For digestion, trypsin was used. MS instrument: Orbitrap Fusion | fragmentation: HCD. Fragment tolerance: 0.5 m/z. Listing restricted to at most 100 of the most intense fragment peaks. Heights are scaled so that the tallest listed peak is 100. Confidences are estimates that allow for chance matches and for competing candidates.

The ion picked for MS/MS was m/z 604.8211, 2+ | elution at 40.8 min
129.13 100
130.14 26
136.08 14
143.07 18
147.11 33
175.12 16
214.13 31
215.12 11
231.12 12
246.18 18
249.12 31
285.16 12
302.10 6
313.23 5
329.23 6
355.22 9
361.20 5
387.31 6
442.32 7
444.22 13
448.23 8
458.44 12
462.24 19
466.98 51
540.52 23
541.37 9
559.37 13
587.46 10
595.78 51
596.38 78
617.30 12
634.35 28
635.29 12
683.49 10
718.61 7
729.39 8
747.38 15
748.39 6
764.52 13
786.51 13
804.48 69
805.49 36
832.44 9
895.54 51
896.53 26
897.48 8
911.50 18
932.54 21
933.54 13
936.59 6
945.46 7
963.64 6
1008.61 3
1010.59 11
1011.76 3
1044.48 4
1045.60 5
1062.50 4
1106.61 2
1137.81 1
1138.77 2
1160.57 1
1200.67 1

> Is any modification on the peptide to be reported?
Modifications to report: none.

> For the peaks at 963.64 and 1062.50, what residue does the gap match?
Gap 98.86: valine (V), residue mass 99.07.

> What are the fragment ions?
m/z 147.11: y(1)
m/z 246.18: y(2)
m/z 634.35: y(6)
m/z 804.48: y(8)
m/z 932.54: y(9)
m/z 466.98: y(9)^2
m/z 540.52: y(10)^2
m/z 963.64: b(9)
m/z 1062.50: b(10)
m/z 129.13: y(1)-H2O
m/z 559.37: y(5)-H2O
m/z 617.30: y(6)-NH3
m/z 786.51: y(8)-H2O
m/z 387.31: b(3)-H2O
m/z 832.44: b(8)-H2O
m/z 945.46: b(9)-H2O
m/z 1044.48: b(10)-H2O
m/z 1045.60: b(10)-NH3
m/z 249.12: a(2)
m/z 444.22: b(4)-H2O or y(4)-H2O
m/z 462.24: y(4) or b(4)
m/z 729.39: b(7)-H2O or y(7)-H2O
m/z 747.38: y(7) or b(7)
m/z 595.78: precursor-H2O^2
m/z 635.29: y(6) iso1
m/z 805.49: y(8) iso1
m/z 933.54: y(9) iso1

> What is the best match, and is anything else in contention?
EFKGLGDCLVK
Match probability: 99%

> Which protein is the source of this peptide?
ADP/ATP translocase 2 (Slc25a5, P51881), residues 153 to 163.

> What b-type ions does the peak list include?
b9 and b10.

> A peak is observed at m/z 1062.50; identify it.
Identity of m/z 1062.50: b(10) - the first 10 residues (EFKGLGDCLV), charge 1+.